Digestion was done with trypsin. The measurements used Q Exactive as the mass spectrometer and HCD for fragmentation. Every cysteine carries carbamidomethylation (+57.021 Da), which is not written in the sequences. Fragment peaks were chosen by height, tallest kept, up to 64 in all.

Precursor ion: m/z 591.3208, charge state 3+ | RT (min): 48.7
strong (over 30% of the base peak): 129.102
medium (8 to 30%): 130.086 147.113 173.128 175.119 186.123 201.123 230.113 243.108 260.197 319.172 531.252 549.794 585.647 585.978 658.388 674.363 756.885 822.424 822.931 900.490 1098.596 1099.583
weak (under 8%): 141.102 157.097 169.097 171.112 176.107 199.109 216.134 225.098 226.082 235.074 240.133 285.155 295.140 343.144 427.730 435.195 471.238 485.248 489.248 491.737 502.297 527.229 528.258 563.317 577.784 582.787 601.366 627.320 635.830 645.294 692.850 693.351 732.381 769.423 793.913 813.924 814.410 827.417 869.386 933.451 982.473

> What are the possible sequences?
KGATMGKPTNQGVNQLK
Match probability: 0.99
Alternatives: none

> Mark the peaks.
129.102 → y1-H2O
147.113 → y1
130.086 → y1-NH3
186.123 → b2
585.978 → prec-NH3+++ isotope
1098.596 → y10
658.388 → y6
822.931 → y16++ isotope
230.113 → int. GAT
549.794 → y10++
260.197 → y2
243.108 → int. NQ
822.424 → y16++
674.363 → b7
756.885 → b15++
900.490 → y8
585.647 → prec-NH3+++
693.351 → b14++ isotope
471.238 → b5-H2O
692.850 → b14++
502.297 → y4
169.097 → b2-NH3
240.133 → b3-NH3
793.913 → y15++
489.248 → b5
769.423 → y7-NH3
171.112 → int. PT-CO
577.784 → b12-NH3++
813.924 → y16-NH3++
635.830 → b13++
485.248 → b10-NH3++
528.258 → b6-H2O
199.109 → int. PT
627.320 → b13-NH3++
427.730 → b9-H2O++
285.155 → int. QGV
601.366 → y5
157.097 → int. GV

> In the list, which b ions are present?
b2, b5, b7, b13, b14 and b15.